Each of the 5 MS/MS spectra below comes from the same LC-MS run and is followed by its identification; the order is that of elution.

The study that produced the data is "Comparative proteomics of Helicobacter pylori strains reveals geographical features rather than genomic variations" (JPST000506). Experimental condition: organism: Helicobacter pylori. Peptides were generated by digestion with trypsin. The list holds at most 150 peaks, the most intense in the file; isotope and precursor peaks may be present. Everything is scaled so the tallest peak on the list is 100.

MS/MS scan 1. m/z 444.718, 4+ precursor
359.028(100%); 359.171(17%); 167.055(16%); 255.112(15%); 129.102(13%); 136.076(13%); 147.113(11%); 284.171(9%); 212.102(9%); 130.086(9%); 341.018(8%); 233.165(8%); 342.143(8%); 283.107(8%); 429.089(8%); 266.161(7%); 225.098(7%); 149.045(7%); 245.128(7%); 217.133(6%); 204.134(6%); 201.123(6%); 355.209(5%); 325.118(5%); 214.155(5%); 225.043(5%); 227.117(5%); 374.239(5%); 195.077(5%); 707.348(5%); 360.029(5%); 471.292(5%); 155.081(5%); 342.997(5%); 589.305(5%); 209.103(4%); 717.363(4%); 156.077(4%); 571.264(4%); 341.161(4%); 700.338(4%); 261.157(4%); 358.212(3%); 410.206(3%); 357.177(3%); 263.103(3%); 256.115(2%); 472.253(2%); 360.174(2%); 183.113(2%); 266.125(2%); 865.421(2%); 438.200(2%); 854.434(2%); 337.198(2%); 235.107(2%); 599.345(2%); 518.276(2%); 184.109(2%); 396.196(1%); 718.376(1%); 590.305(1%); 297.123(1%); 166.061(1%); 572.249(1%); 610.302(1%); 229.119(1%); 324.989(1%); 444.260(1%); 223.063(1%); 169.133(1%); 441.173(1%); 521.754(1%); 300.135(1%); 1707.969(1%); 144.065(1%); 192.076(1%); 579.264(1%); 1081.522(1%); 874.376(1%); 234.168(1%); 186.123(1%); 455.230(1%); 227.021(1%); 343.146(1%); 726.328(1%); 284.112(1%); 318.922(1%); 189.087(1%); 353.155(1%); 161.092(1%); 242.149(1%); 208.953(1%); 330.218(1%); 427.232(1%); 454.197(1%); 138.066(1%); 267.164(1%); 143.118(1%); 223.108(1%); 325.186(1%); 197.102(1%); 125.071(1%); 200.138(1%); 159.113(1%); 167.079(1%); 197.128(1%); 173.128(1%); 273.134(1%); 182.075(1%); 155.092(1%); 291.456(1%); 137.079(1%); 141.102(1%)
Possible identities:
* NPFIFDTSHQAYAHK 99%
Formula: C82H114N22O23
Bond coverage: 12 of 14
Observed mass: 1774.843 Da
Annotation:
* 129.102 = y1-H2O
* 130.086 = y1-NH3
* 136.076 = imm Y
* 137.079 = imm Y 13C
* 147.113 = y1
* 184.109 = a2
* 195.077 = b2-NH3
* 212.102 = b2
* 266.161 = y2-H2O
* 267.164 = y2-H2O 13C
* 284.171 = y2
* 337.198 = y3-H2O
* 341.161 = b3-H2O
* 342.143 = b3-NH3
* 343.146 = b3-NH3 13C
* 353.155 = internal SHQ
* 355.209 = y3
* 358.212 = internal PFI
* 359.171 = b3
* 360.174 = b3 13C
* 441.173 = internal DTSH
* 444.260 = a4
* 455.230 = b4-NH3
* 472.253 = b4
* 518.276 = y4
* 521.754 = y9 2+
* 579.264 = y10 2+
* 589.305 = y5
* 590.305 = y5 13C
* 700.338 = y6-NH3
* 717.363 = y6
* 854.434 = y7

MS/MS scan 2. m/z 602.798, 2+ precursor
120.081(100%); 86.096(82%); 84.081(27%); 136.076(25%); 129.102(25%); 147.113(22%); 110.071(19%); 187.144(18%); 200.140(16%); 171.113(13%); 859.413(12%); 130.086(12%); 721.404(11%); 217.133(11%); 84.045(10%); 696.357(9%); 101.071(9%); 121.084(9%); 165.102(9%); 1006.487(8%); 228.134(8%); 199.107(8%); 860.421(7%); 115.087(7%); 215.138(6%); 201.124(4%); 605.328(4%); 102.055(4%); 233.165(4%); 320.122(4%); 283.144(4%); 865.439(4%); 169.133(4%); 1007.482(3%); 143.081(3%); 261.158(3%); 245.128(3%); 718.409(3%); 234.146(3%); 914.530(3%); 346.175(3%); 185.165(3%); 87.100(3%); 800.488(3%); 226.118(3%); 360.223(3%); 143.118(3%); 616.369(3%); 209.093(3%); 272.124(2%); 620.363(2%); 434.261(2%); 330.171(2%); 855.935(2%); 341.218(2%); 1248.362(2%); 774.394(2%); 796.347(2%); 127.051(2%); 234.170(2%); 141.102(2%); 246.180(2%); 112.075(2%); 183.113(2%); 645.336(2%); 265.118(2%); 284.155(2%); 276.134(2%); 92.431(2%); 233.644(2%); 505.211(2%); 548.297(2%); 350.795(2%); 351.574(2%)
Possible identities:
* TPFYAEYSVK 99%
Formula: C58H81N11O17
Bond coverage: 5 of 9
Observed mass: 1203.581 Da
Annotation:
* 84.045 = imm E-H2O
* 84.081 = imm K-NH3
* 102.055 = imm E
* 120.081 = imm F
* 121.084 = imm F 13C
* 129.102 = y1-H2O
* 130.086 = y1-NH3
* 136.076 = imm Y
* 147.113 = y1
* 171.113 = a2
* 199.107 = b2
* 246.180 = y2
* 346.175 = b3
* 696.357 = y6
* 859.413 = y7
* 860.421 = y7 13C
* 1006.487 = y8
* 1007.482 = y8 13C

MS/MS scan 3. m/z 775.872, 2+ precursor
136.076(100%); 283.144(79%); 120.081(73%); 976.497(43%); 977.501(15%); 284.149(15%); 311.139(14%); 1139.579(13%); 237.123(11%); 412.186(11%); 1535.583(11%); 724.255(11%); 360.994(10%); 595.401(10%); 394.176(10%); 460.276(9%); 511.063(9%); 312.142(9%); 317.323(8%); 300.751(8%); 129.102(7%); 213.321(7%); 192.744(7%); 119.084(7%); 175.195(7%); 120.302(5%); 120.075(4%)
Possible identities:
* FYTYSGETAAEALK 90%
Formula: C71H103N15O24
Bond coverage: 4 of 13
Observed mass: 1549.729 Da
Annotation:
* 120.081 = imm F
* 129.102 = y1-H2O
* 136.076 = imm Y
* 283.144 = a2
* 284.149 = a2 13C
* 311.139 = b2
* 394.176 = b3-H2O
* 412.186 = b3
* 460.276 = y4
* 976.497 = y10
* 977.501 = y10 13C

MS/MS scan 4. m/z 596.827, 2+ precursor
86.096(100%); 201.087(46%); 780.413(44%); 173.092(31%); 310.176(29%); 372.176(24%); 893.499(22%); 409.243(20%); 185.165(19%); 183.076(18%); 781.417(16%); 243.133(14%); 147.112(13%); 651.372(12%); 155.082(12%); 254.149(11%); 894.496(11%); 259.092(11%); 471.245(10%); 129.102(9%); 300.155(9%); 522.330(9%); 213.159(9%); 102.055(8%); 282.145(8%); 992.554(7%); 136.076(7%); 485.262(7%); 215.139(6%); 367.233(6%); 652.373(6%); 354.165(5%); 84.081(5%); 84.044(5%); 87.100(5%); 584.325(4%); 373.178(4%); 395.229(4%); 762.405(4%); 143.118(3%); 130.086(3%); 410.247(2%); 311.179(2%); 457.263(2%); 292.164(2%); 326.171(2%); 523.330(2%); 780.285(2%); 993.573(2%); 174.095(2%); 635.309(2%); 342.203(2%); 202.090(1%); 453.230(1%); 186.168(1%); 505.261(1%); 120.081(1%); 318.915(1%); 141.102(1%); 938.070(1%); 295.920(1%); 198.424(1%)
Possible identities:
* EAVIEEIVYK 99%
Formula: C55H89N11O18
Bond coverage: 8 of 9
Observed mass: 1191.639 Da
Annotation:
* 84.044 = imm E-H2O
* 84.081 = imm K-NH3
* 86.096 = imm L/I
* 87.100 = imm L/I 13C
* 102.055 = a1
* 129.102 = y1-H2O
* 130.086 = y1-NH3
* 136.076 = imm Y
* 147.112 = y1
* 173.092 = a2
* 174.095 = a2 13C
* 183.076 = b2-H2O
* 185.165 = internal VI-CO
* 186.168 = internal VI-CO 13C
* 201.087 = b2
* 202.090 = b2 13C
* 213.159 = internal VI
* 215.139 = internal IE-CO
* 243.133 = internal IE
* 259.092 = internal EE
* 282.145 = b3-H2O
* 292.164 = y2-H2O
* 300.155 = b3
* 310.176 = y2
* 311.179 = y2 13C
* 342.203 = internal VIE
* 354.165 = internal IEE-H2O
* 372.176 = internal IEE
* 373.178 = internal IEE 13C
* 395.229 = b4-H2O
* 409.243 = y3
* 410.247 = y3 13C
* 471.245 = internal VIEE
* 485.262 = internal IEEI
* 522.330 = y4
* 523.330 = y4 13C
* 651.372 = y5
* 652.373 = y5 13C
* 762.405 = y6-H2O
* 780.413 = y6
* 781.417 = y6 13C
* 893.499 = y7
* 894.496 = y7 13C
* 992.554 = y8

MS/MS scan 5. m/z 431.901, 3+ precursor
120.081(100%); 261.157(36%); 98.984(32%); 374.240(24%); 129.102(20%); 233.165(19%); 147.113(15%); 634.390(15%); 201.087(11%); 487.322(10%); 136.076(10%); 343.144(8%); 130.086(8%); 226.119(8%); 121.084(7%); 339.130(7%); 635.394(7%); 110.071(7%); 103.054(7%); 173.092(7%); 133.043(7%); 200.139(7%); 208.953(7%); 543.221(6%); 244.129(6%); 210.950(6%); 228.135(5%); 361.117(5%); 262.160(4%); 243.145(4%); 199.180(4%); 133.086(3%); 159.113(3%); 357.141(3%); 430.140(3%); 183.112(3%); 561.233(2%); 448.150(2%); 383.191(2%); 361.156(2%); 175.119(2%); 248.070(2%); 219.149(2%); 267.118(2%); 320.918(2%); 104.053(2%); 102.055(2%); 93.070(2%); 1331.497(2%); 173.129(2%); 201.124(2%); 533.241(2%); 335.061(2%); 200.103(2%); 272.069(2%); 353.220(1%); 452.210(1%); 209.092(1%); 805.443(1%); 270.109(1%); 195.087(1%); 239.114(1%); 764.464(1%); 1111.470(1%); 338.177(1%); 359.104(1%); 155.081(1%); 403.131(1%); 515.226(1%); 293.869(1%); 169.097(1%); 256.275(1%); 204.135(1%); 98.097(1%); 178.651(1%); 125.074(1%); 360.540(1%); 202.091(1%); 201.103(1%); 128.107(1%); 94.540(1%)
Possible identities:
* AEC[Carbamidomethyl]SLVFIINK 99%
Formula: C58H96N14O17S
Bond coverage: 9 of 10
Observed mass: 1292.681 Da
Annotation:
* 102.055 = imm E
* 120.081 = imm F
* 121.084 = imm F 13C
* 129.102 = y1-H2O
* 130.086 = y1-NH3
* 133.043 = imm C(cam)
* 147.113 = y1
* 173.092 = a2
* 173.129 = internal SL-CO
* 183.112 = internal SL-H2O
* 200.139 = internal IN-CO
* 201.087 = b2
* 201.124 = internal SL
* 202.091 = b2 13C
* 228.135 = internal IN
* 243.145 = y2-H2O
* 244.129 = y2-NH3
* 248.070 = internal C[Carbamidomethyl]S
* 261.157 = y2
* 262.160 = y2 13C
* 343.144 = internal C[Carbamidomethyl]SL-H2O
* 361.117 = b3
* 361.156 = internal C[Carbamidomethyl]SL
* 374.240 = y3
* 430.140 = b4-H2O
* 448.150 = b4
* 487.322 = y4
* 533.241 = a5
* 543.221 = b5-H2O
* 561.233 = b5
* 634.390 = y5
* 635.394 = y5 13C